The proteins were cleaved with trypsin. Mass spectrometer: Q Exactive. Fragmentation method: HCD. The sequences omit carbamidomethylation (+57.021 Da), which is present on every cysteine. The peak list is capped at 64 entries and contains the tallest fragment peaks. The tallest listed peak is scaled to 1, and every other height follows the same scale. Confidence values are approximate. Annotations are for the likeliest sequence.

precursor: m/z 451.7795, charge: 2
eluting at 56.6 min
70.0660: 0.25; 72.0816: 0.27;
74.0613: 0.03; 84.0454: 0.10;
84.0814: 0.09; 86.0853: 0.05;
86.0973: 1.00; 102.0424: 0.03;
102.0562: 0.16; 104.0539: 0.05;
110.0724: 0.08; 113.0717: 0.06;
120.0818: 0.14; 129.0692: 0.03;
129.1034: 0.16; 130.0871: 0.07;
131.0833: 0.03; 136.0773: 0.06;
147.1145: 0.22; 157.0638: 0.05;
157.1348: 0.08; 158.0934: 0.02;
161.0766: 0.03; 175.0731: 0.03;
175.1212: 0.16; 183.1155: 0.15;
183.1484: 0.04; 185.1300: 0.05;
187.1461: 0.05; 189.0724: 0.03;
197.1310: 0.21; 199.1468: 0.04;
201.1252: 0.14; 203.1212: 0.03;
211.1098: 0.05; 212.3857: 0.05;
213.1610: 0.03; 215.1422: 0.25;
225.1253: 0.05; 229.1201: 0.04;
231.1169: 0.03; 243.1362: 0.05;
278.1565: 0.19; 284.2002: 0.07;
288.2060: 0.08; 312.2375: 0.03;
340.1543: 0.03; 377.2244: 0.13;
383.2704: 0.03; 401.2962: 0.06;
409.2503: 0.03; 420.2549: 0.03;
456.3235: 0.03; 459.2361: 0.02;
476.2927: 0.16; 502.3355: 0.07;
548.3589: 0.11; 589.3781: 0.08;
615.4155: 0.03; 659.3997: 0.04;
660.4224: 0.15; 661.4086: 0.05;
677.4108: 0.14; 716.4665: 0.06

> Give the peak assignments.
72.0816 immonium V; 84.0454 immonium E-H2O; 84.0814 immonium K-NH3; 86.0973 immonium L/I; 102.0562 a1+; 104.0539 immonium M; 129.1034 y1-H2O+; 130.0871 y1-NH3+; 147.1145 y1+; 157.1348 int LA-CO; 185.1300 int LA; 199.1468 int VV; 203.1212 int VM-CO; 213.1610 int LV; 215.1422 a2+; 225.1253 b2-H2O+; 231.1169 int VM; 243.1362 b2+; 278.1565 y2+; 284.2002 int ALV; 377.2244 y3+; 383.2704 int ALVV; 409.2503 b4-H2O+; 476.2927 y4+; 589.3781 y5+; 660.4224 y6+

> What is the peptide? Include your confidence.
ELALVVMK (confidence 99%)

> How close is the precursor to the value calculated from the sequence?
Since the calculated m/z is 451.7726, the error works out to +15.2 ppm.

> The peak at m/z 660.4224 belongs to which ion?
You are looking at y6+ at m/z 660.4224, which corresponds to the last 6 residues (ALVVMK), charge 1+.

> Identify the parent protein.
UDP-glucose:glycoprotein glucosyltransferase 1 (UGGT1, Q9NYU2), residues 340 to 347.

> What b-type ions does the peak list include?
b2.